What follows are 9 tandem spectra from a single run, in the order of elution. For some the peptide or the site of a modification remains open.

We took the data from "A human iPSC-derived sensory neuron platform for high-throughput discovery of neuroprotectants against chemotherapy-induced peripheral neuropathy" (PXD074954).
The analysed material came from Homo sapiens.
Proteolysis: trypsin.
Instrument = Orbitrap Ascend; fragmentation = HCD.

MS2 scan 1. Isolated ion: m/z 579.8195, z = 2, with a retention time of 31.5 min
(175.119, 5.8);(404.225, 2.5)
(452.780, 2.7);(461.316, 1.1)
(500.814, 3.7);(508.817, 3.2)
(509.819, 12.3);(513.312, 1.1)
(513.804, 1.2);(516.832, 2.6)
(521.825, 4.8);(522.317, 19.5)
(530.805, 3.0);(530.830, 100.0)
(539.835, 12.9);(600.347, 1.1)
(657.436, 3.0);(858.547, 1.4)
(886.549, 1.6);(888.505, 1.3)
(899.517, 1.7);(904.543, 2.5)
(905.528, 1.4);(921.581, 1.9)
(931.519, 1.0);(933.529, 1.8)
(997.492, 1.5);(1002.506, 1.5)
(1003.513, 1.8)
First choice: [+304.2071]-RIT[+79.9663]SAAR, probable
Mods: a TMTpro tag on the N-terminus and phosphorylation on T3 | Protein match: Glial fibrillary acidic protein (GFAP, P14136)
Matched peaks:
(175.119, 5.8) (y1);(404.225, 2.5) (y4)
(452.780, 2.7) (unknown);(461.316, 1.1) (b1)
(500.814, 3.7) (unknown);(508.817, 3.2) (unknown)
(509.819, 12.3) (unknown);(513.312, 1.1) (unknown)
(513.804, 1.2) (unknown);(516.832, 2.6) (unknown)
(521.825, 4.8) (unknown);(522.317, 19.5) (unknown)
(530.805, 3.0) (unknown);(530.830, 100.0) (precursor-H3PO4++)
(539.835, 12.9) (unknown);(600.347, 1.1) (y6-H3PO4)
(657.436, 3.0) (b3-H3PO4);(858.547, 1.4) (unknown)
(886.549, 1.6) (b6-H3PO4);(888.505, 1.3) (unknown)
(899.517, 1.7) (unknown);(904.543, 2.5) (unknown)
(905.528, 1.4) (unknown);(921.581, 1.9) (unknown)
(931.519, 1.0) (unknown);(933.529, 1.8) (unknown)
(997.492, 1.5) (unknown);(1002.506, 1.5) (unknown)
(1003.513, 1.8) (unknown)

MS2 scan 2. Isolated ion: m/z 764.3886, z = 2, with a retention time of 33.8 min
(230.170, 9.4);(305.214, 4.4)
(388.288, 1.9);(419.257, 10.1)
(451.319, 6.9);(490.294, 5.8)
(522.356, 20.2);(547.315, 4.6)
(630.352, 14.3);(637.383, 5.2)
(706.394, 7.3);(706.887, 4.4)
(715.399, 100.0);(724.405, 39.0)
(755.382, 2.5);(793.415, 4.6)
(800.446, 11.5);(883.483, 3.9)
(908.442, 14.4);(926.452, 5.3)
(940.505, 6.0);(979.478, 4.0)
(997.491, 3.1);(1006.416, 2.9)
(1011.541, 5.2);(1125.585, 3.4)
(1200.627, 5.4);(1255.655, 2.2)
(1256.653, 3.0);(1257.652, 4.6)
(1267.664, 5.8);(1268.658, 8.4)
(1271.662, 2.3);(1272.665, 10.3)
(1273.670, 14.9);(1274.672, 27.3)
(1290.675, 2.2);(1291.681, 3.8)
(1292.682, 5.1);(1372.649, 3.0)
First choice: [+304.2071]-NAGT[+79.9663]YDAK[+304.2071], confident
Mods: a TMTpro tag on the N-terminus, phosphorylation on T4 and a TMTpro tag on K8 | Protein match: Tubulin polymerization-promoting protein family member 3 (TPPP3, Q9BW30)
Matched peaks:
(230.170, 9.4) (unknown);(305.214, 4.4) (intact tag)
(388.288, 1.9) (unknown);(419.257, 10.1) (b1)
(451.319, 6.9) (y1);(490.294, 5.8) (b2)
(522.356, 20.2) (y2);(547.315, 4.6) (b3)
(630.352, 14.3) (b4-H3PO4);(637.383, 5.2) (y3)
(706.394, 7.3) (unknown);(706.887, 4.4) (unknown)
(715.399, 100.0) (precursor-H3PO4++);(724.405, 39.0) (unknown)
(755.382, 2.5) (precursor-H2O++);(793.415, 4.6) (b5-H3PO4)
(800.446, 11.5) (y4);(883.483, 3.9) (y5-H3PO4)
(908.442, 14.4) (b6-H3PO4);(926.452, 5.3) (unknown)
(940.505, 6.0) (y6-H3PO4);(979.478, 4.0) (b7-H3PO4)
(997.491, 3.1) (unknown);(1006.416, 2.9) (b6)
(1011.541, 5.2) (y7-H3PO4);(1125.585, 3.4) (unknown)
(1200.627, 5.4) (unknown);(1255.655, 2.2) (unknown)
(1256.653, 3.0) (unknown);(1257.652, 4.6) (unknown)
(1267.664, 5.8) (unknown);(1268.658, 8.4) (unknown)
(1271.662, 2.3) (unknown);(1272.665, 10.3) (unknown)
(1273.670, 14.9) (unknown);(1274.672, 27.3) (unknown)
(1290.675, 2.2) (unknown);(1291.681, 3.8) (unknown)
(1292.682, 5.1) (unknown);(1372.649, 3.0) (unknown)

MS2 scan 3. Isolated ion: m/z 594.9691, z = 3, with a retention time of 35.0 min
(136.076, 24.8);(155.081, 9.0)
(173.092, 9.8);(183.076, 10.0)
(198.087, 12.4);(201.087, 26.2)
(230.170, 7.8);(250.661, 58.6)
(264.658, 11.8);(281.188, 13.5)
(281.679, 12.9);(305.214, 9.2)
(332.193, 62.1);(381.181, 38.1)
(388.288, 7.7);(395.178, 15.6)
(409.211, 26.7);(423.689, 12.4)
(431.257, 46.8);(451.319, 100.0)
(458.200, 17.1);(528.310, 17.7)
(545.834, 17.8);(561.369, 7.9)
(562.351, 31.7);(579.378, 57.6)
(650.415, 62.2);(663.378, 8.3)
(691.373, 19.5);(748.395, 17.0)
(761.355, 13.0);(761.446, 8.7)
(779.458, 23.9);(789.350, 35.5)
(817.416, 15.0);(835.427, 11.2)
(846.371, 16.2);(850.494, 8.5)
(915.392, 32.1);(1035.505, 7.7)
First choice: [+304.2071]-GS[+79.9663]PYGSAEAQK[+304.2071], confident
Mods: a TMTpro tag on the N-terminus, phosphorylation on S2 and a TMTpro tag on K11 | Protein match: Discoidin, CUB and LCCL domain-containing protein 1 (DCBLD1, Q8N8Z6)
Matched peaks:
(136.076, 24.8) (Imm-Y);(155.081, 9.0) (unknown)
(173.092, 9.8) (int. AE-CO);(183.076, 10.0) (int. AE-H2O)
(198.087, 12.4) (unknown);(201.087, 26.2) (int. AE)
(230.170, 7.8) (unknown);(250.661, 58.6) (unknown)
(264.658, 11.8) (unknown);(281.188, 13.5) (unknown)
(281.679, 12.9) (y2-NH3++);(305.214, 9.2) (intact tag)
(332.193, 62.1) (unknown);(381.181, 38.1) (unknown)
(388.288, 7.7) (unknown);(395.178, 15.6) (unknown)
(409.211, 26.7) (unknown);(423.689, 12.4) (unknown)
(431.257, 46.8) (b2-H3PO4);(451.319, 100.0) (y1)
(458.200, 17.1) (unknown);(528.310, 17.7) (b3-H3PO4)
(545.834, 17.8) (unknown);(561.369, 7.9) (y2-H2O)
(562.351, 31.7) (y2-NH3);(579.378, 57.6) (y2)
(650.415, 62.2) (y3);(663.378, 8.3) (unknown)
(691.373, 19.5) (b4-H3PO4);(748.395, 17.0) (b5-H3PO4)
(761.355, 13.0) (a4);(761.446, 8.7) (y4-H2O)
(779.458, 23.9) (y4);(789.350, 35.5) (b4)
(817.416, 15.0) (unknown);(835.427, 11.2) (b6-H3PO4)
(846.371, 16.2) (b5);(850.494, 8.5) (y5)
(915.392, 32.1) (b6-H2O);(1035.505, 7.7) (b8-H3PO4)

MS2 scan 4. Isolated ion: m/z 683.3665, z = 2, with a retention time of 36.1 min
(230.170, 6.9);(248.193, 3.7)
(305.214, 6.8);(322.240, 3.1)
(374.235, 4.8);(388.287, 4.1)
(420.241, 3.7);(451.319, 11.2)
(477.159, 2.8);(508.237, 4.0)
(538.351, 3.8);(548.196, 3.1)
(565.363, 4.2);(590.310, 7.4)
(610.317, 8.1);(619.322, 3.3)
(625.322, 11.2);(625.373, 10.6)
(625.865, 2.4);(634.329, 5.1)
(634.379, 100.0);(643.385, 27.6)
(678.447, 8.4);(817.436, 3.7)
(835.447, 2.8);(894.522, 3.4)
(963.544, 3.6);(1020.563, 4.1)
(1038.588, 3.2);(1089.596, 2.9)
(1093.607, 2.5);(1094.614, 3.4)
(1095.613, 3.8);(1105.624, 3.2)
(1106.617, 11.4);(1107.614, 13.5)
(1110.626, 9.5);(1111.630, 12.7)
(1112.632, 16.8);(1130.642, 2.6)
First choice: [+304.2071]-DS[+79.9663]TLGGK[+304.2071], possible; else [+304.2071]-DST[+79.9663]LGGK[+304.2071], possible
Protein match: Sterol-4-alpha-carboxylate 3-dehydrogenase, decarboxylating (NSDHL, Q15738)
Matched peaks for the first candidate:
(230.170, 6.9) (unknown);(248.193, 3.7) (unknown)
(305.214, 6.8) (intact tag);(322.240, 3.1) (unknown)
(374.235, 4.8) (unknown);(388.287, 4.1) (unknown)
(420.241, 3.7) (b1);(451.319, 11.2) (y1)
(477.159, 2.8) (unknown);(508.237, 4.0) (unknown)
(538.351, 3.8) (unknown);(548.196, 3.1) (unknown)
(565.363, 4.2) (y3);(590.310, 7.4) (b3-H3PO4)
(610.317, 8.1) (unknown);(619.322, 3.3) (unknown)
(625.322, 11.2) (unknown);(625.373, 10.6) (unknown)
(625.865, 2.4) (unknown);(634.329, 5.1) (unknown)
(634.379, 100.0) (precursor-H3PO4++);(643.385, 27.6) (unknown)
(678.447, 8.4) (y4);(817.436, 3.7) (b6-H3PO4)
(835.447, 2.8) (unknown);(894.522, 3.4) (unknown)
(963.544, 3.6) (unknown);(1020.563, 4.1) (unknown)
(1038.588, 3.2) (unknown);(1089.596, 2.9) (unknown)
(1093.607, 2.5) (unknown);(1094.614, 3.4) (unknown)
(1095.613, 3.8) (unknown);(1105.624, 3.2) (unknown)
(1106.617, 11.4) (unknown);(1107.614, 13.5) (unknown)
(1110.626, 9.5) (unknown);(1111.630, 12.7) (unknown)
(1112.632, 16.8) (unknown);(1130.642, 2.6) (unknown)

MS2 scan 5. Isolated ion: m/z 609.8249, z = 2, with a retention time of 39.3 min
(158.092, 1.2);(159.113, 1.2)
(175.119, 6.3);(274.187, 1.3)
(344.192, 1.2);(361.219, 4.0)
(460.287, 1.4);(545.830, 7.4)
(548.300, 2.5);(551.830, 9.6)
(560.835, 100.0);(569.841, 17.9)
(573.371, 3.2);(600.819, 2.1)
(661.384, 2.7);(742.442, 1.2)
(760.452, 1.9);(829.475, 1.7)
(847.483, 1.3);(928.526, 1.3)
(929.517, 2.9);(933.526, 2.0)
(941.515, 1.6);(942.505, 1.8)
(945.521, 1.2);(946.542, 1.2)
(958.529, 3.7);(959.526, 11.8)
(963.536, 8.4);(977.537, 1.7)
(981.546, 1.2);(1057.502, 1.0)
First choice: [+304.2071]-S[+79.9663]SSLVSVR, possible; else [+304.2071]-SSS[+79.9663]LVSVR, unlikely; else [+304.2071]-SS[+79.9663]SLVSVR, unlikely
Protein match: Microtubule cross-linking factor 2 (MTCL2, O94964)
Matched peaks for the first candidate:
(158.092, 1.2) (y1-NH3);(159.113, 1.2) (unknown)
(175.119, 6.3) (y1);(274.187, 1.3) (y2)
(344.192, 1.2) (y3-NH3);(361.219, 4.0) (y3)
(460.287, 1.4) (y4);(545.830, 7.4) (unknown)
(548.300, 2.5) (b3-H3PO4);(551.830, 9.6) (unknown)
(560.835, 100.0) (precursor-H3PO4++);(569.841, 17.9) (unknown)
(573.371, 3.2) (y5);(600.819, 2.1) (precursor-H2O++)
(661.384, 2.7) (b4-H3PO4);(742.442, 1.2) (unknown)
(760.452, 1.9) (b5-H3PO4);(829.475, 1.7) (unknown)
(847.483, 1.3) (b6-H3PO4);(928.526, 1.3) (unknown)
(929.517, 2.9) (unknown);(933.526, 2.0) (unknown)
(941.515, 1.6) (unknown);(942.505, 1.8) (unknown)
(945.521, 1.2) (unknown);(946.542, 1.2) (unknown)
(958.529, 3.7) (unknown);(959.526, 11.8) (unknown)
(963.536, 8.4) (unknown);(977.537, 1.7) (unknown)
(981.546, 1.2) (unknown);(1057.502, 1.0) (unknown)

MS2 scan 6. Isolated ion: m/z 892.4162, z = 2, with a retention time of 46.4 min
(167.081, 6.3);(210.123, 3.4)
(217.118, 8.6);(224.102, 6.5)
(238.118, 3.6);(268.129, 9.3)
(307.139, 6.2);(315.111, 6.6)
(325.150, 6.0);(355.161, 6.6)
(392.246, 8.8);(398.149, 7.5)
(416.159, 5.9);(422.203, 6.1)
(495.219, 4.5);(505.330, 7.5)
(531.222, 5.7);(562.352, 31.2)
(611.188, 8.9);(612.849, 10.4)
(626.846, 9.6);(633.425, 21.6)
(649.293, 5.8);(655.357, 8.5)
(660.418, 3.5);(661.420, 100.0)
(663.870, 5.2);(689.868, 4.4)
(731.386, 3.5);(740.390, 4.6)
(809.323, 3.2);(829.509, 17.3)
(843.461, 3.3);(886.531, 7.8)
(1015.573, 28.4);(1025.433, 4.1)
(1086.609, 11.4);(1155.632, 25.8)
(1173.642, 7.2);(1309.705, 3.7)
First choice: [+304.2071]-SLGVPAGEAS[+79.9663]PGC[+57.0215]TP, confident
Mods: a TMTpro tag on the N-terminus, phosphorylation on S10 and carbamidomethylation on C13 | Protein match: Copine-7 (CPNE7, Q9UBL6)
Matched peaks:
(167.081, 6.3) (unknown);(210.123, 3.4) (unknown)
(217.118, 8.6) (y2);(224.102, 6.5) (unknown)
(238.118, 3.6) (unknown);(268.129, 9.3) (unknown)
(307.139, 6.2) (unknown);(315.111, 6.6) (int. PGC[+57.0215])
(325.150, 6.0) (unknown);(355.161, 6.6) (int. PAGE)
(392.246, 8.8) (b1);(398.149, 7.5) (unknown)
(416.159, 5.9) (y4-H2O);(422.203, 6.1) (unknown)
(495.219, 4.5) (unknown);(505.330, 7.5) (b2)
(531.222, 5.7) (y5);(562.352, 31.2) (b3)
(611.188, 8.9) (unknown);(612.849, 10.4) (unknown)
(626.846, 9.6) (unknown);(633.425, 21.6) (a4)
(649.293, 5.8) (unknown);(655.357, 8.5) (unknown)
(660.418, 3.5) (unknown);(661.420, 100.0) (b4)
(663.870, 5.2) (unknown);(689.868, 4.4) (unknown)
(731.386, 3.5) (unknown);(740.390, 4.6) (unknown)
(809.323, 3.2) (unknown);(829.509, 17.3) (b6)
(843.461, 3.3) (unknown);(886.531, 7.8) (b7)
(1015.573, 28.4) (b8);(1025.433, 4.1) (y11-H3PO4)
(1086.609, 11.4) (b9);(1155.632, 25.8) (b10-H3PO4)
(1173.642, 7.2) (unknown);(1309.705, 3.7) (b12-H3PO4)

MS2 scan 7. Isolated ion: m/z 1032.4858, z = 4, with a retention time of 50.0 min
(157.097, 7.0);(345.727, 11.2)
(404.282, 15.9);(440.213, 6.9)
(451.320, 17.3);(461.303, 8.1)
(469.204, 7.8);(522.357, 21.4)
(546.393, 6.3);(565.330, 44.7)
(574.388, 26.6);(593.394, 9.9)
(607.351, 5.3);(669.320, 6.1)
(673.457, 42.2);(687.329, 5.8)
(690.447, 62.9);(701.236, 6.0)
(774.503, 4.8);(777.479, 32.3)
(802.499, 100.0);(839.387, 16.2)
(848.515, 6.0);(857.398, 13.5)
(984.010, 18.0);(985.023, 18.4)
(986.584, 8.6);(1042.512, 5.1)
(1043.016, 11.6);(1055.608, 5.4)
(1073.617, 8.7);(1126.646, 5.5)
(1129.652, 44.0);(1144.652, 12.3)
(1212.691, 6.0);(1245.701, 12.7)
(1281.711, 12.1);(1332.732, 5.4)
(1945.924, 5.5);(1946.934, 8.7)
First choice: [+304.2071]-VGIVEPSSATSGDS[+79.9663]DDAAPSGSGTLSST[+79.9663]PPSASPAAK[+304.2071], unlikely; else [+304.2071]-VGIVEPSSATSGDS[+79.9663]DDAAPSGSGTLS[+79.9663]STPPSASPAAK[+304.2071], unlikely; else [+304.2071]-VGIVEPSSATSGDS[+79.9663]DDAAPSGS[+79.9663]GTLSSTPPSASPAAK[+304.2071], unlikely; else [+304.2071]-VGIVEPSSATSGDS[+79.9663]DDAAPS[+79.9663]GSGTLSSTPPSASPAAK[+304.2071], unlikely
Matched peaks for the first candidate:
(157.097, 7.0) (unknown);(345.727, 11.2) (y4++)
(404.282, 15.9) (b1);(440.213, 6.9) (int. PPSAS)
(451.320, 17.3) (y1);(461.303, 8.1) (b2)
(469.204, 7.8) (unknown);(522.357, 21.4) (y2)
(546.393, 6.3) (a3);(565.330, 44.7) (y9++)
(574.388, 26.6) (b3);(593.394, 9.9) (y3)
(607.351, 5.3) (unknown);(669.320, 6.1) (unknown)
(673.457, 42.2) (b4);(687.329, 5.8) (unknown)
(690.447, 62.9) (y4);(701.236, 6.0) (unknown)
(774.503, 4.8) (a5);(777.479, 32.3) (y5)
(802.499, 100.0) (b5);(839.387, 16.2) (unknown)
(848.515, 6.0) (y6);(857.398, 13.5) (unknown)
(984.010, 18.0) (unknown);(985.023, 18.4) (unknown)
(986.584, 8.6) (b7);(1042.512, 5.1) (y19++)
(1043.016, 11.6) (y19++ iso1);(1055.608, 5.4) (b8-H2O)
(1073.617, 8.7) (b8);(1126.646, 5.5) (b9-H2O)
(1129.652, 44.0) (y9);(1144.652, 12.3) (b9)
(1212.691, 6.0) (y10-H3PO4);(1245.701, 12.7) (b10)
(1281.711, 12.1) (unknown);(1332.732, 5.4) (b11)
(1945.924, 5.5) (b18-H3PO4);(1946.934, 8.7) (b18-H3PO4 iso1)

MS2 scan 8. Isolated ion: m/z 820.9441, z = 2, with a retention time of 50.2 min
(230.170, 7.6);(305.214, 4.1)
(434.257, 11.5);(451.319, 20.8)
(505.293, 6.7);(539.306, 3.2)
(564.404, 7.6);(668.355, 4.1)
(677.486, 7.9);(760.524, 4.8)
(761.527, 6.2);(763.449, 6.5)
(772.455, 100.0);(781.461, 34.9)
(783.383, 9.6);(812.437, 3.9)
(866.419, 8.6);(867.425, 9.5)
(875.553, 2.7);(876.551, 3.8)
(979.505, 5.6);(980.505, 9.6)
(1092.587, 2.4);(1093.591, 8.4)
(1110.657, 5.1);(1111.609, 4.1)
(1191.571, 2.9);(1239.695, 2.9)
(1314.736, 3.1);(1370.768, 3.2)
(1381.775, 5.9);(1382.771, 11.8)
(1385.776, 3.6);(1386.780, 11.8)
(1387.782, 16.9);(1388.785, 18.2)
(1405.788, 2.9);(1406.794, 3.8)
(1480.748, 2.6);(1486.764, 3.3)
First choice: [+304.2071]-EAYDT[+79.9663]LIK[+304.2071], confident
Mods: a TMTpro tag on the N-terminus, phosphorylation on T5 and a TMTpro tag on K8 | Protein match: Tumor necrosis factor receptor superfamily member 6 (FAS, P25445)
Matched peaks:
(230.170, 7.6) (unknown);(305.214, 4.1) (intact tag)
(434.257, 11.5) (b1);(451.319, 20.8) (y1)
(505.293, 6.7) (b2);(539.306, 3.2) (unknown)
(564.404, 7.6) (y2);(668.355, 4.1) (b3)
(677.486, 7.9) (y3);(760.524, 4.8) (y4-H3PO4)
(761.527, 6.2) (unknown);(763.449, 6.5) (unknown)
(772.455, 100.0) (unknown);(781.461, 34.9) (unknown)
(783.383, 9.6) (b4);(812.437, 3.9) (unknown)
(866.419, 8.6) (b5-H3PO4);(867.425, 9.5) (b5-H3PO4 iso1)
(875.553, 2.7) (y5-H3PO4);(876.551, 3.8) (unknown)
(979.505, 5.6) (b6-H3PO4);(980.505, 9.6) (unknown)
(1092.587, 2.4) (b7-H3PO4);(1093.591, 8.4) (unknown)
(1110.657, 5.1) (unknown);(1111.609, 4.1) (unknown)
(1191.571, 2.9) (unknown);(1239.695, 2.9) (unknown)
(1314.736, 3.1) (unknown);(1370.768, 3.2) (unknown)
(1381.775, 5.9) (unknown);(1382.771, 11.8) (unknown)
(1385.776, 3.6) (unknown);(1386.780, 11.8) (unknown)
(1387.782, 16.9) (unknown);(1388.785, 18.2) (unknown)
(1405.788, 2.9) (unknown);(1406.794, 3.8) (unknown)
(1480.748, 2.6) (unknown);(1486.764, 3.3) (unknown)

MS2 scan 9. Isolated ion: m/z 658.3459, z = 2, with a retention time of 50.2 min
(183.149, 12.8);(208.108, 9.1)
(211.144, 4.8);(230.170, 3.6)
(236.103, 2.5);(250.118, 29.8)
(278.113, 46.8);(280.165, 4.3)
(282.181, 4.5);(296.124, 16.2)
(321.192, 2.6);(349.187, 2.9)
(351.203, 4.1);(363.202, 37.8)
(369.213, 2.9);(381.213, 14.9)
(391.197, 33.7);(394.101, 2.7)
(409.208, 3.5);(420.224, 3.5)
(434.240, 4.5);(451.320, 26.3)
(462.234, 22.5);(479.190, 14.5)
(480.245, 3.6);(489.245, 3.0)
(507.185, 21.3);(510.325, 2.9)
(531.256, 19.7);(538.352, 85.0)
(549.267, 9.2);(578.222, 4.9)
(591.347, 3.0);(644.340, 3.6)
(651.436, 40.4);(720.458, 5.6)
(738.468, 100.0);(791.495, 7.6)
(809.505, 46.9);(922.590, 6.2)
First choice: [+42.0106]-SS[+79.9663]PLASLSK[+304.2071], probable; else [+42.0106]-S[+79.9663]SPLASLSK[+304.2071], unlikely
Mods: acetylation on the N-terminus, phosphorylation on S2 and a TMTpro tag on K9 | Protein match: UBX domain-containing protein 11 (UBXN11, Q5T124)
Matched peaks for the first candidate:
(183.149, 12.8) (int. PL-CO);(208.108, 9.1) (unknown)
(211.144, 4.8) (int. PL);(230.170, 3.6) (unknown)
(236.103, 2.5) (unknown);(250.118, 29.8) (unknown)
(278.113, 46.8) (unknown);(280.165, 4.3) (unknown)
(282.181, 4.5) (int. PLA);(296.124, 16.2) (b3-H3PO4)
(321.192, 2.6) (unknown);(349.187, 2.9) (unknown)
(351.203, 4.1) (unknown);(363.202, 37.8) (unknown)
(369.213, 2.9) (int. PLAS);(381.213, 14.9) (unknown)
(391.197, 33.7) (unknown);(394.101, 2.7) (b3)
(409.208, 3.5) (b4-H3PO4);(420.224, 3.5) (unknown)
(434.240, 4.5) (unknown);(451.320, 26.3) (y1)
(462.234, 22.5) (unknown);(479.190, 14.5) (a4)
(480.245, 3.6) (b5-H3PO4);(489.245, 3.0) (unknown)
(507.185, 21.3) (b4);(510.325, 2.9) (y7++)
(531.256, 19.7) (unknown);(538.352, 85.0) (y2)
(549.267, 9.2) (unknown);(578.222, 4.9) (b5)
(591.347, 3.0) (unknown);(644.340, 3.6) (unknown)
(651.436, 40.4) (y3);(720.458, 5.6) (y4-H2O)
(738.468, 100.0) (y4);(791.495, 7.6) (y5-H2O)
(809.505, 46.9) (y5);(922.590, 6.2) (y6)